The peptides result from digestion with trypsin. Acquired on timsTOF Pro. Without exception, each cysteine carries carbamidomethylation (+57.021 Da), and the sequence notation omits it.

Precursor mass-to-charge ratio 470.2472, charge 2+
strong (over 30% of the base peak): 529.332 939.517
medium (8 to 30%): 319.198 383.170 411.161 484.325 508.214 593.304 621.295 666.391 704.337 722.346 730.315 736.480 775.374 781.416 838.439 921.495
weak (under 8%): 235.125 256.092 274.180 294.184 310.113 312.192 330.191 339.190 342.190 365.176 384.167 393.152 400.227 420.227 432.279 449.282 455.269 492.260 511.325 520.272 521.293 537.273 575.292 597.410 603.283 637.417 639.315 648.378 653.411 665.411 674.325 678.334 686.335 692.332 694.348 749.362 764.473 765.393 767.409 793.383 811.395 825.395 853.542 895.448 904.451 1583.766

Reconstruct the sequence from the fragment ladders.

The 2+ precursor ion, m/z 470.2472, has neutral mass 938.480 Da.

y series, read from the C-terminus, starting from water plus a proton (19.018):
y? 319.198: +300.180 = a stretch that the mass alone does not identify
y? 432.279: +113.081 = L/I
y? 529.332: +97.053 = P
y? 666.391: +137.059 = H
y? 781.416: +115.025 = D
y? 838.439: +57.023 = G
Subtract the last y ion from the whole peptide (MH+): 101.05 = T

b series, reading in from the N-terminus, initial value a proton (1.007):
b? 411.161: +410.154 = a stretch that the mass alone does not identify
b? 508.214: +97.053 = P
b? 621.295: +113.081 = L/I
b? 722.346: +101.051 = T
b? 793.383: +71.037 = A
Delta mass, final b ion to full peptide (MH+ minus water): 128.09 = K

We match the spectrum to TGDHPITAK, calculated mass 938.482 Da. These steps cannot tell L from I.

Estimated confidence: firm, 99%
Fragment ions: 529.332 -> y5, 411.161 -> b4, 838.439 -> y8, 722.346 -> b7, 666.391 -> y6, 704.337 -> b7-H2O, 621.295 -> b6, 781.416 -> y7, 775.374 -> b8-H2O, 319.198 -> y3, 508.214 -> b5, 593.304 -> a6, 393.152 -> b4-H2O, 793.383 -> b8, 694.348 -> a7, 432.279 -> y4, 312.192 -> internal PIT, 648.378 -> y6-H2O, 511.325 -> y5-H2O, 603.283 -> b6-H2O, 310.113 -> internal GDH, 256.092 -> b3-H2O